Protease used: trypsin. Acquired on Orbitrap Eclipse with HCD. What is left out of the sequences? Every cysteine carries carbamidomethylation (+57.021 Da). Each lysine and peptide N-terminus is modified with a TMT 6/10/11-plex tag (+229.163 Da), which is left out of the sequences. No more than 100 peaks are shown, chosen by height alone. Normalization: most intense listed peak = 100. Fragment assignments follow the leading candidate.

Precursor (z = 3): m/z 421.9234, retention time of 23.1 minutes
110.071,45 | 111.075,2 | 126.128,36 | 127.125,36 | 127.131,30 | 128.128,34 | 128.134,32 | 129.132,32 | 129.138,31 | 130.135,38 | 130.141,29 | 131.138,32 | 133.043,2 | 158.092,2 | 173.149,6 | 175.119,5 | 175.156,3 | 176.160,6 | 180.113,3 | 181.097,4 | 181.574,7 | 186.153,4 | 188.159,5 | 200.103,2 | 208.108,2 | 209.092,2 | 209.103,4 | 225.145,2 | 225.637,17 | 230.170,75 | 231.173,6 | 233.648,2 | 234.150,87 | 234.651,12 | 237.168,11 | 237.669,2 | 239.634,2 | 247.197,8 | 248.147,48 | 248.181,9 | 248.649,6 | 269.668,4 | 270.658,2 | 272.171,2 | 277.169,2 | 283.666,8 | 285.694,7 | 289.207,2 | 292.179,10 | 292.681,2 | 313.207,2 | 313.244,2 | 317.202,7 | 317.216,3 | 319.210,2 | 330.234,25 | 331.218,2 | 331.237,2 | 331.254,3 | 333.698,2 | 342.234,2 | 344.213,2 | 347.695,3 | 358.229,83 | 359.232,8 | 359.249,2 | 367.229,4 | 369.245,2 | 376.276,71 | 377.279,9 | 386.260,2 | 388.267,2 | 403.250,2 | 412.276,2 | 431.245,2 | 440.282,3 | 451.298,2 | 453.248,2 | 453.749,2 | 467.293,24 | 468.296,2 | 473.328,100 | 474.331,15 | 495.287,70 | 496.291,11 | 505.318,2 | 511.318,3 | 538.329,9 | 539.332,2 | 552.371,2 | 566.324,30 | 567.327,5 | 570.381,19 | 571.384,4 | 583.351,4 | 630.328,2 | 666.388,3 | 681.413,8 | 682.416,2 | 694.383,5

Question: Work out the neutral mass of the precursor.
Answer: By the relation M = (m/z − 1.00728) × 3, M is 1262.748 Da.

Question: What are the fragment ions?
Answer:
ion	m/z
y1 +K	376.276
y2 +P	473.328
y2++	237.168
y3 +P	570.381
y3++	285.694
b1 +Q	358.229
b2 +H	495.287
b2++	248.147
b3 +A	566.324
b3++	283.666
b4 +Q	694.383
b4++	347.695
y1-NH3	359.249
y3-H2O	552.371
y4-NH3	681.413
b2-NH3++	239.634
a1	330.234
a2	467.293
a3	538.329
a4	666.388
int. AQ	200.103
int. HA	209.103
immonium H	110.071
cleaved tag	230.170
tag reporter	126.128
tag reporter	127.125
tag reporter	127.131
tag reporter	128.128
tag reporter	128.134
tag reporter	129.132
tag reporter	129.138
tag reporter	130.135
tag reporter	130.141
tag reporter	131.138
immonium H iso1	111.075
cleaved tag iso1	231.173
y2++ iso1	237.669
b2++ iso1	248.649
a1 iso1	331.237
b1 iso1	359.232
y1 iso1	377.279
a2 iso1	468.296
y2 iso1	474.331
b2 iso1	496.291
a3 iso1	539.332
b3 iso1	567.327
y3 iso1	571.384
y4-NH3 iso1	682.416

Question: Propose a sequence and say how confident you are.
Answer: QHAQPPK
Reliability: 95%
Alternatives: n/a

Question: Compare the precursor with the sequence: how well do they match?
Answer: Calc. m/z 421.9240, error -1.4 ppm.